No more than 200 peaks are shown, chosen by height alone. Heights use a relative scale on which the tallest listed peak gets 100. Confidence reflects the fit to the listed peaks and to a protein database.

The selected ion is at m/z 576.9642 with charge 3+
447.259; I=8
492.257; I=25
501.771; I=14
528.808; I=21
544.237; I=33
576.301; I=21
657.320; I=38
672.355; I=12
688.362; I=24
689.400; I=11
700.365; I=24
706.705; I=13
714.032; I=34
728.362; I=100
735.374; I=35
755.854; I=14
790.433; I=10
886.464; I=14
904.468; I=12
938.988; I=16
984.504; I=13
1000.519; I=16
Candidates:
* EREEIAPNTLENVSK, very likely
Calculated mass: 1727.8690 Da | Intensity explained: 57% | Bonds covered: 6 of 14
Annotation: 447.26 [y4]; 492.26 [y9-H2O++]; 544.24 [b4]; 657.32 [b5]; 672.36 [y6-NH3]; 700.37 [a6]; 728.36 [b6]; 790.43 [y7]; 886.46 [y8-H2O]; 904.47 [y8]; 984.50 [y9-NH3]

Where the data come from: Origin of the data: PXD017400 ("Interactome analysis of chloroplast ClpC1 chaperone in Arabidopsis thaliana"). Taxon: Arabidopsis thaliana. Recorded for this sample: material: rosette leaf, StrepTactin affinity eluate. Enzyme used for proteolysis: trypsin. Note that the instrument was Q Exactive.